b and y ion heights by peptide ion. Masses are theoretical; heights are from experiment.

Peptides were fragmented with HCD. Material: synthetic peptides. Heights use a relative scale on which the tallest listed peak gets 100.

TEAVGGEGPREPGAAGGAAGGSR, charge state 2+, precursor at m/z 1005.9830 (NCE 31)
175.119/8 (y1) | 231.098/11 (b2) | 302.135/16 (b3) | 376.194/6 (y4) |
632.311/6 (y8) | 655.832/8 (y15^2) | 684.342/100 (y16^2) | 703.348/6 (y9) |
855.419/5 (y20^2) | 890.938/67 (y21^2) | 928.460/49 (y12) | 954.464/7 (b10) |
955.459/5 (y22^2) | 1057.502/8 (y13) | 1083.506/22 (b11) | 1379.655/8 (b15) |
1493.698/6 (b17)

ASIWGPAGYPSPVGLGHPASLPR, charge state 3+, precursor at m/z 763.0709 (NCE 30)
159.076/2 (b2) | 175.119/2 (y1) | 272.172/14 (y2) | 320.692/1 (y6^2) |
385.256/2 (y3) | 458.240/11 (b4) | 472.288/3 (y4) | 502.785/4 (y10^2) |
515.261/16 (b5) | 543.325/1 (y5) | 552.320/1 (y11^2) | 600.846/44 (y12^2) |
640.378/41 (y6) | 644.362/12 (y13^2) | 692.888/100 (y14^2) | 774.420/14 (y15^2) |
777.437/7 (y7) | 802.931/21 (y16^2) | 834.458/19 (y8) | 838.449/9 (y17^2) |
886.976/38 (y18^2) | 915.487/41 (y19^2) | 947.542/4 (y9) | 1004.564/17 (y10) |
1008.521/6 (b21^2) | 1008.526/6 (y20^2) | 1103.632/4 (y11) | 1200.685/17 (y12) |
1287.717/7 (y13) | 1384.770/39 (y14)

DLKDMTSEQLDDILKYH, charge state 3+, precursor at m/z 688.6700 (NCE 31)
156.077/100 (y1) | 229.118/5 (b2) | 319.140/30 (y2) | 337.205/5 (y5^2) |
394.719/10 (y6^2) | 447.235/26 (y3) | 452.232/9 (y7^2) | 460.705/8 (b8^2) |
508.774/10 (y8^2) | 524.734/6 (b9^2) | 560.319/37 (y4) | 572.803/6 (y9^2) |
673.403/13 (y5) | 788.430/21 (y6) | 791.360/17 (b7) | 903.457/50 (y7) |
920.403/19 (b8) | 1016.541/20 (y8) | 1048.462/22 (b9) | 1144.600/7 (y9) |
1391.599/6 (b12)

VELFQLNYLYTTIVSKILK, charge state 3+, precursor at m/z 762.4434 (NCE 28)
147.113/10 (y1) | 229.118/100 (b2) | 260.197/9 (y2) | 342.202/30 (b3) |
373.281/4 (y3) | 489.271/7 (b4) | 501.376/2 (y4) | 501.832/2 (y9^2) |
583.363/6 (y10^2) | 588.408/9 (y5) | 617.329/5 (b5) | 639.905/4 (y11^2) |
687.476/13 (y6) | 721.437/5 (y12^2) | 778.458/19 (y13^2) | 800.560/9 (y7) |
835.000/36 (y14^2) | 844.456/4 (b7) | 899.030/41 (y15^2) | 972.564/52 (y16^2) |
1002.656/17 (y9) | 1007.520/5 (b8) | 1029.106/53 (y17^2) | 1093.627/10 (y18^2) |
1120.604/2 (b9) | 1165.719/21 (y10) | 1278.803/11 (y11) | 1441.866/5 (y12) |
1555.909/4 (y13)

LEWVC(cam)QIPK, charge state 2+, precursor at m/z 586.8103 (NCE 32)
147.113/11 (y1) | 243.134/70 (b2) | 244.166/100 (y2) | 323.173/1 (y5^2) |
357.250/14 (y3) | 372.707/4 (y6^2) | 429.213/22 (b3) | 465.747/12 (y7^2) |
485.308/10 (y4) | 528.282/5 (b4) | 645.339/90 (y5) | 744.407/65 (y6) |
816.371/6 (b6) | 929.455/1 (b7) | 930.487/75 (y7) | 1059.529/13 (y8)

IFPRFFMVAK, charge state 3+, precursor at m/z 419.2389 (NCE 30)
147.113/36 (y1) | 218.150/33 (y2) | 261.160/9 (b2) | 317.218/6 (y3) |
448.259/2 (y4) | 449.752/3 (y7^2) | 498.278/100 (y8^2) | 571.813/25 (y9^2) |
742.396/1 (y6) | 898.497/4 (y7)

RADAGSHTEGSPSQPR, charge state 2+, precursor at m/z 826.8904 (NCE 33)
175.119/9 (y1) | 228.146/8 (b2) | 272.172/17 (y2) | 343.172/100 (b3) |
414.210/12 (b4) | 558.263/10 (b6) | 584.315/11 (y5) | 655.808/11 (y13^2) |
691.308/23 (b14^2) | 728.369/48 (y7) | 796.370/10 (b8) | 925.412/42 (b9) |
958.459/14 (y9) | 1069.466/12 (b11) | 1095.518/10 (y10) | 1239.571/14 (y12) |
1310.608/79 (y13) | 1381.609/15 (b14) | 1425.635/9 (y14) | 1496.672/19 (y15)

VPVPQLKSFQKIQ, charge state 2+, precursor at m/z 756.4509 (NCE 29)
147.076/15 (y1) | 197.128/70 (b2) | 260.160/18 (y2) | 296.197/27 (b3) |
388.255/11 (y3) | 393.250/3 (b4) | 496.300/1 (y8^2) | 516.314/3 (y4) |
521.308/3 (b5) | 560.330/2 (y9^2) | 562.827/1 (b10^2) | 608.856/100 (y10^2) |
626.874/28 (b11^2) | 634.392/7 (b6) | 658.390/8 (y11^2) | 663.382/3 (y5) |
683.416/52 (b12^2) | 706.917/18 (y12^2) | 750.414/9 (y6) | 762.487/4 (b7) |
849.519/1 (b8) | 878.509/8 (y7) | 991.594/6 (y8) | 996.588/2 (b9) |
1119.652/2 (y9) | 1124.646/6 (b10) | 1216.705/37 (y10) | 1252.741/5 (b11) |
1315.773/6 (y11) | 1365.825/1 (b12) | 1412.826/1 (y12)

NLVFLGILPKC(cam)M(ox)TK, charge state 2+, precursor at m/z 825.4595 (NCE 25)
228.134/44 (b2) | 248.160/4 (y2) | 327.203/76 (b3) | 395.196/2 (y3) |
474.271/41 (b4) | 532.286/5 (y9^2) | 555.227/6 (y4) | 587.355/20 (b5) |
588.828/9 (y10^2) | 628.365/2 (b11^2) | 644.377/18 (b6) | 662.362/45 (y11^2) |
683.321/2 (y5) | 711.896/43 (y12^2) | 752.407/1 (b13^2) | 757.461/25 (b7) |
768.438/5 (y13^2) | 780.374/100 (y6) | 870.545/15 (b8) | 893.458/49 (y7) |
1006.542/17 (y8) | 1063.564/96 (y9) | 1176.648/38 (y10) | 1323.716/56 (y11) |
1422.785/8 (y12)

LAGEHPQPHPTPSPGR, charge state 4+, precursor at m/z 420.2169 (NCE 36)
175.119/8 (y1) | 185.128/6 (b2) | 232.140/3 (y2) | 257.143/14 (y5^2) |
307.666/1 (y6^2) | 323.163/3 (b9^3) | 329.193/19 (y3) | 356.193/4 (y7^2) |
389.196/1 (b11^3) | 415.711/1 (b8^2) | 416.225/14 (y4) | 424.722/3 (y8^2) |
473.249/4 (y9^2) | 508.251/3 (b5) | 513.278/100 (y5) | 522.259/1 (y15^3) |
585.804/6 (y11^2) | 614.326/14 (y6) | 711.378/62 (y7) | 733.363/3 (b7) |
848.437/4 (y8) | 945.490/16 (y9)

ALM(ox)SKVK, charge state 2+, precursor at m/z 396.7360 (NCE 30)
147.113/18 (y1) | 185.128/34 (b2) | 246.181/12 (y2) | 304.675/16 (y5^2) |
332.164/6 (b3) | 361.217/35 (y6^2) | 374.276/5 (y3) | 419.196/2 (b4) |
461.308/43 (y4) | 547.291/2 (b5) | 608.344/100 (y5) | 646.359/4 (b6) |
721.428/7 (y6)

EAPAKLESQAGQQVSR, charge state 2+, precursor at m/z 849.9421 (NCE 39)
175.119/24 (y1) | 201.087/18 (b2) | 262.151/17 (y2) | 298.140/12 (b3) |
361.219/10 (y3) | 369.177/1 (b4) | 489.278/9 (y4) | 610.356/5 (b6) |
617.337/7 (y5) | 665.857/9 (y12^2) | 674.358/33 (y6) | 739.398/1 (b7) |
745.395/41 (y7) | 749.902/3 (y14^2) | 785.421/1 (y15^2) | 873.454/24 (y8) |
960.486/94 (y9) | 1089.528/100 (y10) | 1202.612/98 (y11) | 1330.707/24 (y12) |
1401.745/14 (y13) | 1498.797/6 (y14)